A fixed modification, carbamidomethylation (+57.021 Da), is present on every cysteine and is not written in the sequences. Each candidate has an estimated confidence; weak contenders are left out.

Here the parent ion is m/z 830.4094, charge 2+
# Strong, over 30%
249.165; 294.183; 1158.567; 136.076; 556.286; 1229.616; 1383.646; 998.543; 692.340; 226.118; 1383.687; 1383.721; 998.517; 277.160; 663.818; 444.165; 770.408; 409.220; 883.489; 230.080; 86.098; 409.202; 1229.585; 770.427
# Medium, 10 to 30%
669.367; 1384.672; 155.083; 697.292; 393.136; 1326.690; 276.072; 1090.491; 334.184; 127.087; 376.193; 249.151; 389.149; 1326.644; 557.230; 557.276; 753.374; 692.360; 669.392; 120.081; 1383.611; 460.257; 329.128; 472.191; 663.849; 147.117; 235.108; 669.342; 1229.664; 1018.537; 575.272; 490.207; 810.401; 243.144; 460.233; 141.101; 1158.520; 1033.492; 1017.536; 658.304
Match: YLGPACDLTLFDFK (confident, 99%)
Mods: only the fixed ones; Theoretical neutral mass: 1658.8014 Da; Mass error: +1.7 ppm; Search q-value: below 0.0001; Species: Homo sapiens; Precursor neutral mass: 1658.804 Da; Residues the ladder does not order: Y1-L2, F13-K14
Peak labels: Imm-L/I (86.098) | Imm-F (120.081) | GP-CO internal (127.087) | Imm-Y (136.076) | GP internal (155.083) | GPA internal (226.118) | a2 (249.165) | b2 (277.160) | y2 (294.183) | PAC internal (329.128) | CDL internal (389.149) | y3 (409.202) | y4 (556.286) | y11++ (663.818) | y5 (669.367) | y12++ (692.340) | y6-NH3 (753.374) | y6 (770.408) | y7 (883.489) | y8 (998.517) | y9 (1158.567) | y10 (1229.585) | y11 (1326.644) | y12 (1383.646)

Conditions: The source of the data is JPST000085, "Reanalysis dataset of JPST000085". Material from Homo sapiens was analysed. Recorded for this sample: strain: 585A1 induced pluripotent stem cell line; material: cells. Protease used: trypsin. MS instrument: TripleTOF 5600.